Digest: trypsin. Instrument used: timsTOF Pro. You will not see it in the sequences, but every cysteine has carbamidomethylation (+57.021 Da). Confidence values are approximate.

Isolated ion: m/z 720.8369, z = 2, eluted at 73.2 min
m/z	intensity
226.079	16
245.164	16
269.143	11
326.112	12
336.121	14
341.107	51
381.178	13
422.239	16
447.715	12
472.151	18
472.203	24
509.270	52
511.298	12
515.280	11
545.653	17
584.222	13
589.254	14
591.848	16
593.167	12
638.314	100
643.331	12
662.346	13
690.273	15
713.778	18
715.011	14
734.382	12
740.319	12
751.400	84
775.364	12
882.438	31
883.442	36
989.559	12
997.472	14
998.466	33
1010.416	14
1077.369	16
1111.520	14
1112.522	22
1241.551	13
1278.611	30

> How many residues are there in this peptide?
Residue count: 12.

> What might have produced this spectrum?
SIENDMLESFQK
Est. probability: 99%

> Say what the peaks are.
y3 422.24
internal IEND 472.20
y4 509.27
y5 638.31
b6 690.27
y6-NH3 734.38
y6 751.40
y7 882.44
y8 997.47
y9 1111.52

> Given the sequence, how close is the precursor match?
Error -0.7 ppm vs. calculated m/z 720.8374.